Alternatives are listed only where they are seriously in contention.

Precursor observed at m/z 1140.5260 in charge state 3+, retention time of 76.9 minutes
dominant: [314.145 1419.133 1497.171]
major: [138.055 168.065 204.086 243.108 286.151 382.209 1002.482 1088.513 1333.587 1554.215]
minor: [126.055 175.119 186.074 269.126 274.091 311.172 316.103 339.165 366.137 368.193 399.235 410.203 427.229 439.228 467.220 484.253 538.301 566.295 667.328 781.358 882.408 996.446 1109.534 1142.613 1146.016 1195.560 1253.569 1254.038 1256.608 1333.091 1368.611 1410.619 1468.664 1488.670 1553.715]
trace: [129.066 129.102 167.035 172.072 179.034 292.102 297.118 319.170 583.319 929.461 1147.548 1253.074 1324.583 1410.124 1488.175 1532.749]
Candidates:
- AGNAIGVTAC[Carbamidomethyl]DVDGDGREEIYFLNTNNAYSGR, confident, 99%
PTMs: carbamidomethylation on C10
Chemical formula: C143H219N43O53S
Error: +2.3 ppm
Intensity explained: 72%
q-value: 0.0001
Measured neutral mass: 3418.556 Da
Interpreted peaks:
y1 175.119
y3 319.170
y7 781.358
y8 882.408
y9 996.446
y10 1109.534
y11 1256.608
y13 1532.749
y17^2+ 1002.482
y19^2+ 1088.513
y20^2+ 1146.016
y21^2+ 1195.560
y22^2+ 1253.074
y23^2+ 1333.091
y24^2+ 1368.611
y25^2+ 1419.133
y26^2+ 1468.664
y27^2+ 1497.171
y28^2+ 1553.715
b2 129.066
b3 243.108
b4 314.145
b5 427.229
b6 484.253
b7 583.319
y23-NH3^2+ 1324.583
y25-H2O^2+ 1410.124
y25-NH3^2+ 1410.619
y27-H2O^2+ 1488.175
y27-NH3^2+ 1488.670
b4-NH3 297.118
b5-NH3 410.203
b6-NH3 467.220
b7-NH3 566.295
a4 286.151
a5 399.235
GN internal 172.072
y22^2+ 13C 1253.569
y23^2+ 13C 1333.587
y28^2+ 13C 1554.215

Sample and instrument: The sample analysed here came from Dicentrarchus labrax. The sample: material: blood serum. The proteins were cleaved with trypsin. Instrument of acquisition: Orbitrap Exploris 480.